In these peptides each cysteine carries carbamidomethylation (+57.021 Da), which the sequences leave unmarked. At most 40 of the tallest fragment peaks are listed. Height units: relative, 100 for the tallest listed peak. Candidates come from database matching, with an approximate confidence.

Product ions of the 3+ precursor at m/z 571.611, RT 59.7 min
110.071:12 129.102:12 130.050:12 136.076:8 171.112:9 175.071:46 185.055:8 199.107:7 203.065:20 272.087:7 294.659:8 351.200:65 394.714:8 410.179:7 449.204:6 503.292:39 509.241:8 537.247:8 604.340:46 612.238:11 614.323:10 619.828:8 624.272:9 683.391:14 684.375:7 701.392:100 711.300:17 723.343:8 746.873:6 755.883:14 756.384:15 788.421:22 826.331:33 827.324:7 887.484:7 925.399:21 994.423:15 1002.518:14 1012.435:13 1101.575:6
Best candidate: DSSGQHVDVSPTSQRL [firm]
Formula: C69H113N23O28
Calculated monoisotopic mass: 1711.8125 Da
Matched intensity: 83%
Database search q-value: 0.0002
Protein: Aconitate hydratase, mitochondrial (ACO2, Q99798)
Taxon: Homo sapiens
Fragment annotation: y4 503.292; y5 604.340; y6 701.392; y6(2+) 351.200; y7 788.421; y7(2+) 394.714; y8 887.484; y9 1002.518; y11(2+) 619.828; y14(2+) 755.883; b2 203.065; b6 612.238; b7 711.300; b8 826.331; b9 925.399; b10 1012.435; y14-H2O(2+) 746.873; b2-H2O 185.055; b3-H2O 272.087; b10-H2O 994.423; a2 175.071; int. PT-CO 171.112; int. PT 199.107; int. SGQH 410.179; H immonium 110.071; y14(2+) iso1 756.384

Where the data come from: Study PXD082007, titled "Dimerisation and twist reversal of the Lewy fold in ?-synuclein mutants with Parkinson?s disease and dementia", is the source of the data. The sample was prepared from Homo sapiens. Conditions of this sample: material: brain; extract: sarkosyl-insoluble fraction; method: label-free LC-MS/MS, Q Exactive Plus. Protease: trypsin. Fragmentation: HCD.